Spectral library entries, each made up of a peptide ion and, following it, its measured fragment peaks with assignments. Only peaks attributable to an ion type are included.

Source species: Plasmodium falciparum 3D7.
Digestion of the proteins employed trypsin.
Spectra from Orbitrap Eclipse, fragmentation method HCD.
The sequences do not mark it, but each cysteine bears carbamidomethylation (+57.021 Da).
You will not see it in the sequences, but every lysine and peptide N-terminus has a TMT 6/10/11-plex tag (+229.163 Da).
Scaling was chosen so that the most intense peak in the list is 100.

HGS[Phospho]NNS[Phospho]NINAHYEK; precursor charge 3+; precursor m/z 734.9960
110.071 50 (immonium H)
181.108 5 (AH-28 internal)
209.103 10 (AH internal)
230.170 69 (tag ion)
273.135 9 (HY-28 internal)
301.130 8 (HY internal)
304.161 4 (b4-98^2)
323.146 6 (NAH internal)
339.234 8 (a1)
361.183 13 (b5-98^2)
367.229 22 (b1)
376.276 42 (y1)
403.224 24 (y4^2)
424.251 8 (b2)
438.743 4 (y5^2)
487.308 8 (y2-18)
493.272 10 (b3-98)
501.704 5 (b7-98^2)
505.319 62 (y2)
607.316 12 (b4-98)
668.382 100 (y3)
721.358 13 (b5-98)
805.441 34 (y4)
876.478 14 (y5)
990.520 16 (y6)
Estimated confidence: 0.99

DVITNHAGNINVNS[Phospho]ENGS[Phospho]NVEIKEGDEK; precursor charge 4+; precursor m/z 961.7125
110.071 62 (immonium H)
230.170 100 (tag ion)
317.202 11 (a1)
345.197 39 (b1)
376.276 26 (y1)
416.271 21 (a2)
444.266 44 (b2)
446.740 26 (b6-17^2)
455.253 16 (b6^2)
490.772 9 (b7^2)
505.319 41 (y2)
529.355 9 (a3)
557.350 43 (b3)
567.791 9 (b9-17^2)
576.304 14 (b9^2)
582.337 8 (y6^2)
638.880 8 (y7^2)
640.387 12 (b4-18)
658.398 31 (b4)
677.367 21 (y4)
703.400 8 (y8^2)
772.440 33 (b5)
806.410 14 (y5)
872.979 8 (y12-98^2)
912.963 10 (y12-18^2)
913.465 17 (y12-18^2 M+1)
921.969 10 (y12^2)
1163.666 14 (y6)
1241.600 14 (y18-98^2)
Estimated confidence: 0.99

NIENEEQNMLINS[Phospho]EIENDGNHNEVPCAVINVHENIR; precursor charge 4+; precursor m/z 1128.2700
110.071 41 (immonium H)
175.119 16 (y1)
226.082 19 (EN-18 internal)
228.134 11 (IN internal)
230.170 77 (tag ion)
243.109 18 (QN internal)
244.093 18 (EN internal)
252.109 12 (NH internal)
258.091 18 (PC internal)
267.109 13 (HE internal)
329.128 24 (PCA internal)
344.213 51 (b1)
363.141 9 (HNE-18 internal)
381.152 15 (HNE internal)
402.246 22 (y3)
428.196 18 (VPCA internal)
429.302 26 (a2)
457.297 56 (b2)
480.220 10 (HNEV internal)
531.289 17 (y4)
558.345 14 (a3)
586.340 83 (b3)
651.321 10 (y5-17)
668.347 35 (y5)
700.383 65 (b4)
767.416 17 (y6)
801.430 21 (a5)
829.425 91 (b5)
864.432 10 (y7-17)
881.458 35 (y7)
930.472 15 (a6)
941.447 8 (b6-17)
958.468 78 (b6)
994.543 33 (y8)
1058.530 8 (a7)
1086.526 34 (b7)
1093.610 14 (y9)
1164.647 15 (y10)
1183.543 11 (b8-17)
1200.568 46 (b8)
1324.677 9 (y11)
1331.609 18 (b9)
1404.706 11 (y12-17)
1421.730 100 (y12)
1520.798 10 (y13)
Estimated confidence: 0.99

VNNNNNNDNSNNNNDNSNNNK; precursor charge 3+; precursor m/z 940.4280
184.072 8 (NS-18 internal)
202.082 7 (NS internal)
229.093 12 (NN internal)
230.077 7 (ND internal)
230.170 100 (tag ion)
301.244 18 (a1)
329.239 32 (b1)
344.121 4 (NND internal)
376.276 40 (y1)
443.282 27 (b2)
473.293 8 (y2-17)
490.319 33 (y2)
529.331 9 (a3)
557.325 26 (b3)
587.336 8 (y3-17)
604.362 29 (y3)
643.373 10 (a4)
654.342 4 (b4-17)
671.368 31 (b4)
701.379 8 (y4-17)
718.405 22 (y4)
757.416 8 (a5)
768.385 7 (b5-17)
785.411 28 (b5)
788.412 7 (y5-17)
805.438 23 (y5)
871.460 5 (a6)
882.428 8 (b6-17)
899.454 21 (b6)
902.455 9 (y6-17)
919.480 17 (y6)
996.471 8 (b7-17)
1013.497 14 (b7)
1017.482 6 (y7-17)
1034.507 12 (y7)
1111.498 11 (b8-17)
1128.524 18 (b8)
1131.525 5 (y8-17)
1148.550 7 (y8)
1225.541 8 (b9-17)
1242.567 8 (b9)
Estimated confidence: 0.99